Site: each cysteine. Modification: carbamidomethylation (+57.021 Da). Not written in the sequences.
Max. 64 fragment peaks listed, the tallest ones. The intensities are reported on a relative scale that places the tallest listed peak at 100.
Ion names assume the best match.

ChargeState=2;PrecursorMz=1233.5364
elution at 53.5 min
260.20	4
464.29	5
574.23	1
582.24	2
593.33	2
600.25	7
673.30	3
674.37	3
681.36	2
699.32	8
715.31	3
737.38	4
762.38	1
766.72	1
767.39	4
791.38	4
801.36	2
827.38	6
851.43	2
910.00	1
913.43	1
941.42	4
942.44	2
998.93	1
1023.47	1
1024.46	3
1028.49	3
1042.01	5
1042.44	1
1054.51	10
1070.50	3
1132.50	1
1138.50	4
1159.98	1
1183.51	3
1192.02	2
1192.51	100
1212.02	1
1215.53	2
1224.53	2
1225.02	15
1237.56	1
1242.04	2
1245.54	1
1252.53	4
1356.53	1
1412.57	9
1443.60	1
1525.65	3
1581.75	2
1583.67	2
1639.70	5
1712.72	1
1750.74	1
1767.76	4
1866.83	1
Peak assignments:
* 1225.02 = p-17(2+)
* 1054.51 = b9
* 1412.57 = y13
* 699.32 = b6
* 600.25 = b5
* 827.38 = b7
* 464.29 = y4
* 1639.70 = y15
* 1138.50 = y11
* 941.42 = b8
* 1767.76 = y16
* 737.38 = y7
* 1252.53 = y12
* 260.20 = y2
* 1525.65 = y14
* 582.24 = b5-18
* 851.43 = y8
* 1224.53 = p-18(2+)
* 593.33 = y5
* 1023.47 = y10
* 1750.74 = y16-17
* 913.43 = a8
* 1443.60 = b12
* 1866.83 = y17
Possible identities:
1) [Delta:H(2)C(2)]-LDESEVQNLCNDGDNGSEGFIK: good
Calculated monoisotopic mass: 2465.0653 Da
Protein match: Kinetochore-associated protein KNL-2 homolog (KNL2, F4KCE9)
Protein positions: 243-264
Residues the ladder does not order: L1-E5, G13-D14, G16-S17, G19-F20, I21-K22

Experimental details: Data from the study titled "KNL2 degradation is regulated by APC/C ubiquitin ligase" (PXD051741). Organism: Arabidopsis thaliana. Recorded for this sample: extract: IgG bead affinity purification, in-gel tryptic digest. Digested with trypsin. Recorded on maXis.